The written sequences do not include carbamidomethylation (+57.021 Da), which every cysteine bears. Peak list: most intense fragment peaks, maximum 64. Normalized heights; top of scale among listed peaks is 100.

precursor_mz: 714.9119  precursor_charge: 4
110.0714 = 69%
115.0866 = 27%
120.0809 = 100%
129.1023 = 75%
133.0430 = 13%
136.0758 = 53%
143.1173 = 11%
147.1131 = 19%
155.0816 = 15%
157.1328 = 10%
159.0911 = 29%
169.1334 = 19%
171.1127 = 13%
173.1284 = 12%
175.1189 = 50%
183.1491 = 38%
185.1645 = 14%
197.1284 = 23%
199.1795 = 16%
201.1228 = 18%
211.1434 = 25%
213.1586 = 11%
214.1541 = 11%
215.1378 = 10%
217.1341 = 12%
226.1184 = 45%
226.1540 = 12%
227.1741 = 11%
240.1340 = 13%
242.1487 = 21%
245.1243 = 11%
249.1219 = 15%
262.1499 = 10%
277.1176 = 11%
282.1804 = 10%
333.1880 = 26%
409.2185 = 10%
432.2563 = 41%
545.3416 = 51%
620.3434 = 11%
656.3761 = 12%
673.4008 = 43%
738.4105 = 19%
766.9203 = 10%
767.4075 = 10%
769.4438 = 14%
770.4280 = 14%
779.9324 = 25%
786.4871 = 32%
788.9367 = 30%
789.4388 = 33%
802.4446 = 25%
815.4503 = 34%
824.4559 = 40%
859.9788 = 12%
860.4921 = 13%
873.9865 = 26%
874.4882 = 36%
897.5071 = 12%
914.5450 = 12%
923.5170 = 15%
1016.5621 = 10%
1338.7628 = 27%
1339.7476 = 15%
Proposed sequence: MEIRLVVNGNLVHTAVVPQLQLVASR - 99%
Mods: none
Chemical formula: C126H218N38O35S
Calculated monoisotopic mass: 2855.6168 Da
Error: +0.6 ppm
Explained intensity: 57%
Fragment assignments:
110.0714 = 69% Imm-H
115.0866 = 27% ?
120.0809 = 100% ?
129.1023 = 75% ?
133.0430 = 13% ?
136.0758 = 53% ?
143.1173 = 11% int AV-CO
147.1131 = 19% ?
155.0816 = 15% ?
157.1328 = 10% ?
159.0911 = 29% ?
169.1334 = 19% int VP-CO
171.1127 = 13% int AV
173.1284 = 12% ?
175.1189 = 50% y1
183.1491 = 38% ?
185.1645 = 14% int LV-CO
197.1284 = 23% int VP
199.1795 = 16% ?
201.1228 = 18% ?
211.1434 = 25% ?
213.1586 = 11% int LV
214.1541 = 11% int QL-CO
215.1378 = 10% ?
217.1341 = 12% ?
226.1184 = 45% int PQ
226.1540 = 12% ?
227.1741 = 11% ?
240.1340 = 13% ?
242.1487 = 21% int QL
245.1243 = 11% y2-NH3
249.1219 = 15% ?
262.1499 = 10% y2
277.1176 = 11% ?
282.1804 = 10% ?
333.1880 = 26% y3
409.2185 = 10% int VHTA
432.2563 = 41% y4
545.3416 = 51% y5
620.3434 = 11% b11²⁺
656.3761 = 12% y6-NH3
673.4008 = 43% y6
738.4105 = 19% b13²⁺
766.9203 = 10% ?
767.4075 = 10% ?
769.4438 = 14% y7-NH3
770.4280 = 14% ?
779.9324 = 25% b14-H2O²⁺
786.4871 = 32% y7
788.9367 = 30% b14²⁺
789.4388 = 33% b14²⁺ M+1
802.4446 = 25% ?
815.4503 = 34% b15-H2O²⁺
824.4559 = 40% b15²⁺
859.9788 = 12% ?
860.4921 = 13% ?
873.9865 = 26% b16²⁺
874.4882 = 36% b16²⁺ M+1
897.5071 = 12% y8-NH3
914.5450 = 12% y8
923.5170 = 15% b17²⁺
1016.5621 = 10% ?
1338.7628 = 27% b12
1339.7476 = 15% ?

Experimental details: Conditions of this sample: run type: standard. Fragmentation used: HCD. Material: synthetic peptides.